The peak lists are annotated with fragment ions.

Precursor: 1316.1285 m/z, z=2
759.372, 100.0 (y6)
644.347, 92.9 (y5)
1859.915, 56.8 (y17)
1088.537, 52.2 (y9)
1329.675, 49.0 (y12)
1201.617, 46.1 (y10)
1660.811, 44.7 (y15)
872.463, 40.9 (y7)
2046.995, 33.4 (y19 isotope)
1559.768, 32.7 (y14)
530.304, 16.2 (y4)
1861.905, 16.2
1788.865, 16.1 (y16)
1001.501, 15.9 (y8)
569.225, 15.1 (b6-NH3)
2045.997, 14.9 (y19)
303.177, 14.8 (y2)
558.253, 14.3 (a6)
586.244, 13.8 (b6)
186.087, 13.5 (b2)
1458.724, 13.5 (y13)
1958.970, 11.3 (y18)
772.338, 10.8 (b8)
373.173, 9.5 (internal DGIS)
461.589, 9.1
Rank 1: NAN[Deamidated]DGISVAQTTEGALSEIN[Deamidated]NNLQR, 0.75; or N[Deamidated]ANDGISVAQTTEGALSEIN[Deamidated]NNLQR, 0.10; or NAN[Deamidated]DGISVAQTTEGALSEINN[Deamidated]NLQR, 0.10
Organism: Escherichia coli; Neutral mass: 2630.242 Da

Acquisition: Species of origin: Escherichia coli. Recorded for this sample: run type: fraction series; material: cells; pool: peptides of all growth temperatures (37°C and 42°C); extract: high pH reversed-phase peptide fraction. Digestion: trypsin. The instrument in this experiment was Q Exactive.